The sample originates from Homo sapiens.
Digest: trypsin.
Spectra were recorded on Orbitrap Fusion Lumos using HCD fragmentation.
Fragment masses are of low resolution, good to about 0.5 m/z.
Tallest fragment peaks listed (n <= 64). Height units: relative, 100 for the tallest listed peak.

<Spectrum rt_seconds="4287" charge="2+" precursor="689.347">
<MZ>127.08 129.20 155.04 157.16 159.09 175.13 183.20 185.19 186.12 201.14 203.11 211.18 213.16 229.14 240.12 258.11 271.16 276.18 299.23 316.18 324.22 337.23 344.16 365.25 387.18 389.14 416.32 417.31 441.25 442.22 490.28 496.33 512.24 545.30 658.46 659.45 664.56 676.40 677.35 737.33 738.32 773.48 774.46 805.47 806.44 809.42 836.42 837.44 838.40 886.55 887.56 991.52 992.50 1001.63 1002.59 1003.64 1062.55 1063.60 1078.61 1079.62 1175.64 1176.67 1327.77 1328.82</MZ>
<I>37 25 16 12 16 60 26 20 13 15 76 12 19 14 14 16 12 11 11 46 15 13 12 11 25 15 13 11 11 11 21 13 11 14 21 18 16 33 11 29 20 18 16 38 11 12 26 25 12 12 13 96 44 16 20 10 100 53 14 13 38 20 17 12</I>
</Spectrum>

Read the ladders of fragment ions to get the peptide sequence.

The precursor is at m/z 689.347, its charge is 2+, and its neutral mass is 1376.679 Da.

y series, reading in from the C-terminus, initial value water plus a proton (19.018):
y2 276.18: +257.16 = a mass that would fit A + W, or E + K/Q, or R + T
y3 389.14: +112.96 = L/I
y4 490.28: +101.14 = T
y5 676.40: +186.12 = W
y6 805.47: +129.07 = E
y7 991.52: +186.05 = W
y8 1062.55: +71.03 = A
y9 1175.64: +113.09 = L/I
Difference between MH+ and the last y ion: 202.05 = a mass that would fit A + M, or C + V, or D + S, or T + T

For the b series, read from the N-terminus and start from a proton (1.007):
b2 203.11: +202.10 = a mass that would fit A + M, or C + V, or D + S, or T + T
b3 316.18: +113.07 = L/I
b4 387.18: +71.00 = A

So far the sequence reads (202.10 Da)LAWEWTL(257.16 Da), with masses in place of the unread parts. Read L as L or I.

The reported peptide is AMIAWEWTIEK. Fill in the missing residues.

202.10: AM, 202.078 by calculation
257.16: EK, 257.138 by calculation
Total: 1376.680 Da calculated, 1376.679 Da from the precursor.

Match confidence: 0.99
Matched peaks: y1-18 = 129.20, imm(W) = 159.09, a2 = 175.13, b2-18 = 185.19, b2 = 203.11, y2 = 276.18, b3 = 316.18, b4 = 387.18, y3 = 389.14, y4 = 490.28, y7^2+ = 496.33, a5 = 545.30, y5 = 676.40, y5 isotope = 677.35, y6 = 805.47, y6 isotope = 806.44, y7 = 991.52, y7 isotope = 992.50, y8 = 1062.55, y8 isotope = 1063.60, y9 = 1175.64, y9 isotope = 1176.67